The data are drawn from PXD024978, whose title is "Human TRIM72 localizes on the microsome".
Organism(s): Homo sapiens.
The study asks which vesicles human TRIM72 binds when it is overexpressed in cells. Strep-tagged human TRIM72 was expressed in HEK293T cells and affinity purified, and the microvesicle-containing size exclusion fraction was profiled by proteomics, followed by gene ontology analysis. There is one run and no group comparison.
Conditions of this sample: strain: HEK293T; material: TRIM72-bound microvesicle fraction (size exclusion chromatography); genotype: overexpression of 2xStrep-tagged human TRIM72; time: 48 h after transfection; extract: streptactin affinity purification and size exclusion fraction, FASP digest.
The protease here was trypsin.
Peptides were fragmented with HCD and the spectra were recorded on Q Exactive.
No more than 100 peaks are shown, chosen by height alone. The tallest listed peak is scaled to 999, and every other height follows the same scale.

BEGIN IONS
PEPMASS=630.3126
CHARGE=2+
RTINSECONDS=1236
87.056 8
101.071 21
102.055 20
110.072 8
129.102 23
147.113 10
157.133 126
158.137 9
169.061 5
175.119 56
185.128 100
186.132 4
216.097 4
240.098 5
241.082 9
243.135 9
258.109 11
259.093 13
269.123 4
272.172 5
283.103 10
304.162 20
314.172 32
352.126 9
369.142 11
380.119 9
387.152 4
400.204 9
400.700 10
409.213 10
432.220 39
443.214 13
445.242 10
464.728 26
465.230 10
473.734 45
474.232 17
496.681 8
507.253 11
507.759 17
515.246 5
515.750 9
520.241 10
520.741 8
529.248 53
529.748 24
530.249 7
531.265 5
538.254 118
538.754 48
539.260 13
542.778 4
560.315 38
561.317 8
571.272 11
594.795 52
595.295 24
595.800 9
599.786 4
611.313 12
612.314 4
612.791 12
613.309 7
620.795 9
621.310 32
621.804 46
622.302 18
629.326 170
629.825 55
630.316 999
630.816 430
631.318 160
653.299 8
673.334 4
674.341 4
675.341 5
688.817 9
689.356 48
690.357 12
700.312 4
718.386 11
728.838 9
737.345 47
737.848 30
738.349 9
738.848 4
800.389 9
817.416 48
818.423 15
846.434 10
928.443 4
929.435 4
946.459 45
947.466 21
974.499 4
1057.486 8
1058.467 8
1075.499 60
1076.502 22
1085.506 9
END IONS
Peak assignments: prec²⁺ = 630.32, prec²⁺ 13C = 630.82, prec²⁺ 13C2 = 631.32, a2 = 157.13, y8²⁺ = 538.25, b2 = 185.13, y8 = 1075.50, y1 = 175.12, y8-H2O²⁺ = 529.25, y9²⁺ = 594.80, y8²⁺ 13C = 538.75, y6 = 817.42, y5 = 689.36, prec-NH3²⁺ = 621.80, y7 = 946.46, y7²⁺ = 473.73, y3 = 432.22, y4 = 560.32, prec-H2O²⁺ = 621.31, b3 = 314.17, y7-H2O²⁺ = 464.73, y8-H2O²⁺ 13C = 529.75, y9²⁺ 13C = 595.30, y8 13C = 1076.50, y7 13C = 947.47, imm Q = 101.07, imm E = 102.06, y2 = 304.16, prec-NH3²⁺ 13C = 622.30, y7²⁺ 13C = 474.23, y6 13C = 818.42, internal EE = 259.09, b4 = 443.21, y8²⁺ 13C2 = 539.26, y5 13C = 690.36, internal EQ = 258.11, internal EEQ-H2O = 369.14, b5 = 571.27, y7-H2O²⁺ 13C = 465.23, y6-NH3²⁺ = 400.70, y6²⁺ = 409.21, b9 = 1085.51, a2 13C = 158.14, y6-H2O²⁺ = 400.20, internal EE-H2O = 241.08, internal LE = 243.14, y9²⁺ 13C2 = 595.80, y6-NH3 = 800.39, y8-H2O = 1057.49, y4 13C = 561.32, y8-NH3 = 1058.47, y8-H2O²⁺ 13C2 = 530.25, internal EQ-H2O = 240.10, internal EQEK = 515.25, b6 = 700.31, y7-H2O = 928.44, b2 13C = 186.13, internal EEQ = 387.15
Suggested sequence: ALEEQEKQER (0.99)
Modifications: none
Explained intensity: 83%
Source protein: ADP-ribosylation factor-like protein 13B (ARL13B, Q3SXY8)
Location: 210-219